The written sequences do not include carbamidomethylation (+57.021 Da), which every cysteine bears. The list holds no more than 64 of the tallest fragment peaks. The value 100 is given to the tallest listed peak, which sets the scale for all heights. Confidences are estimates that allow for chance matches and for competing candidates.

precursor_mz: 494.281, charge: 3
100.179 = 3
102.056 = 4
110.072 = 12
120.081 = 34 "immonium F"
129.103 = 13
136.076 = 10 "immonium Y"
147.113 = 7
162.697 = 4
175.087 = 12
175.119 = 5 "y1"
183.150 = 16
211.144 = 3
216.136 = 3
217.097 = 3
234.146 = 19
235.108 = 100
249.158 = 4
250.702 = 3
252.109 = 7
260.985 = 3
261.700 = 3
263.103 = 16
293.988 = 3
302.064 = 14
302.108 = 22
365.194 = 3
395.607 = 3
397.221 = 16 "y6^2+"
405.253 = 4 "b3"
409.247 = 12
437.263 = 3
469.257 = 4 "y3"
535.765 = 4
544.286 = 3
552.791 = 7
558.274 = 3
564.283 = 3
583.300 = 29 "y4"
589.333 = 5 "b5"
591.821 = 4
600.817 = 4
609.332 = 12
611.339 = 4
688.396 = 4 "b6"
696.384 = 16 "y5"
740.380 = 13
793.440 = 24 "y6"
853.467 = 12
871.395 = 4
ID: YKLPSVPLNFFR 0.99
Mods: none; Formula: C73H109N17O16; Share of listed intensity explained: 29%; Precursor neutral mass: 1479.821 Da; Stretches of unproven order: Y1-L3, P4-S5

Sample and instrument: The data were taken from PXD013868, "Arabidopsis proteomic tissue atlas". Source organism: Arabidopsis thaliana. Experimental condition: strain: Columbia-0; genotype: wild type. Digestion was done with trypsin. Peptides were fragmented with HCD and the spectra were recorded on Q Exactive HF.